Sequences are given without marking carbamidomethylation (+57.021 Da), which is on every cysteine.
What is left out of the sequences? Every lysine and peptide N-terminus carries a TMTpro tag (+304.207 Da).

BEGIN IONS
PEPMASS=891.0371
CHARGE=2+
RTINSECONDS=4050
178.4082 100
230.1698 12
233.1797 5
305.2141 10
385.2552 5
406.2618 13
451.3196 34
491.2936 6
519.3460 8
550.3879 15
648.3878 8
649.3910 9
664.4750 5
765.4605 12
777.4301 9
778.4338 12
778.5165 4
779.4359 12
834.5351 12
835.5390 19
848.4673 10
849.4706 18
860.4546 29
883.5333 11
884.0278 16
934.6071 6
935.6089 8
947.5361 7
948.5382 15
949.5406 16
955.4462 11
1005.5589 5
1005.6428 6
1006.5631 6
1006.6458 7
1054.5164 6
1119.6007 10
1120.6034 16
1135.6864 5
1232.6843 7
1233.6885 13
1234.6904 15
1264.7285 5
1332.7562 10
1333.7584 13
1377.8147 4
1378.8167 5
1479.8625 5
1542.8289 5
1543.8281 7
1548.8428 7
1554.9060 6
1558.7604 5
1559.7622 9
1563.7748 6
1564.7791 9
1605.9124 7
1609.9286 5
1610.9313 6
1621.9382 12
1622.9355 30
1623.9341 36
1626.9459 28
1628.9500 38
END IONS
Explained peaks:
* 451.3196 = y1 +K
* 550.3879 = y2 +V
* 834.5351 = y5 +GNI
* 406.2618 = b1 +T
* 519.3460 = b2 +L
* 648.3878 = b3 +E
* 777.4301 = b4 +E
* 848.4673 = b5 +A
* 947.5361 = b6 +V
* 305.2141 = cleaved tag
Candidate sequences:
1) TLEEAVGNIVK | 90%
Mods: only the fixed ones; Molecular formula: C67[13C]14H139N15[15N]4O24; Calculated monoisotopic mass: 1780.0591 Da; Precursor error: +0.3 ppm; Intensity explained: 16%; Cleavages seen: 8 of 10; From protein: Coatomer subunit gamma-1 (COPG1, Q9Y678); Protein positions: 796-806; Species: Homo sapiens; Measured neutral mass: 1780.060 Da; Order taken from the database: G7-I9

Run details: Species of origin: Homo sapiens. Recorded for this sample: strain: HCT116; material: cell lysate; extract: soluble fraction after 48-58 °C heat gradient; multiplexed treatments: water control, O-acetyl-ADP-ribose, ADP-ribose, nicotinamide, NAD, AMP (1 mM each). Proteolysis was carried out with trypsin. The mass spectrometer used was Orbitrap Fusion Lumos, with HCD as the fragmentation method.